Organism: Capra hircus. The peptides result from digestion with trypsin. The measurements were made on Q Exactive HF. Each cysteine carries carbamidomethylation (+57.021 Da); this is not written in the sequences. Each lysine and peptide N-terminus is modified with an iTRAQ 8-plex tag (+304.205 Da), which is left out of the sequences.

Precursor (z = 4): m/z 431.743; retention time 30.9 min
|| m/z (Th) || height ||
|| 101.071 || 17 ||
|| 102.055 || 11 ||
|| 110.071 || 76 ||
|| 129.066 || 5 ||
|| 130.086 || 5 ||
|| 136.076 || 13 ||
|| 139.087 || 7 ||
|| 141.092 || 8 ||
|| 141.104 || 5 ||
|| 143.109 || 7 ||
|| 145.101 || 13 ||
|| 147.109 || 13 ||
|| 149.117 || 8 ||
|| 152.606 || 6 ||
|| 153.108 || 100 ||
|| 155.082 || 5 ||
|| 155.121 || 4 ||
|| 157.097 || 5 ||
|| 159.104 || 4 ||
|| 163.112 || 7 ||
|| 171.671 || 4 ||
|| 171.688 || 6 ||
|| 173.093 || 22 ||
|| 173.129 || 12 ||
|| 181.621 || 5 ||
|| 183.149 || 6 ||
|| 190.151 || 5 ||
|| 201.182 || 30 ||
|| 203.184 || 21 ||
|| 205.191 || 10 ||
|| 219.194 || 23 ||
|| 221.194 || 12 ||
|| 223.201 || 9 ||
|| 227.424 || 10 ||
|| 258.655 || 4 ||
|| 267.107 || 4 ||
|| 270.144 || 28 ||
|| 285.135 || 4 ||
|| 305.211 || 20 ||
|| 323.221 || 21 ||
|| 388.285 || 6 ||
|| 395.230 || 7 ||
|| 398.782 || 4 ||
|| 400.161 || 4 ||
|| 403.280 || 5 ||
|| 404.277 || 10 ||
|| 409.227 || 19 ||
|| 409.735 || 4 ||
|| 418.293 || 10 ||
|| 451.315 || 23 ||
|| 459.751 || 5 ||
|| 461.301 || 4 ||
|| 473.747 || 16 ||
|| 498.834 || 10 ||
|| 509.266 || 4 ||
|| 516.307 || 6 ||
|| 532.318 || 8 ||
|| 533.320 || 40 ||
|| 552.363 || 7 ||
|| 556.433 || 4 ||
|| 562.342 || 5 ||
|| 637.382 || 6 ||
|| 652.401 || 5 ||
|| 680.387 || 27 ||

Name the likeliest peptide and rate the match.
LDFHEAQQK
Confidence: 99%

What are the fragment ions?
| m/z | ion |
|---|---|
| 101.071 | immonium Q |
| 102.055 | immonium E |
| 110.071 | immonium H |
| 305.211 | tag ion |
| 400.161 | int(DFH) |
| 409.227 | b4(2+) |
| 418.293 | b1 |
| 451.315 | y1 |
| 473.747 | b5(2+) |
| 509.266 | b6(2+) |
| 533.320 | b2 |
| 562.342 | y2-NH3 |
| 680.387 | b3 |

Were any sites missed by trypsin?
Zero.

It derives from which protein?
Zinc finger protein 638 (A0A8C2S6Q6), residues 88 to 96 (not unique: other genes encoding it, 4).

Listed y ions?
y1.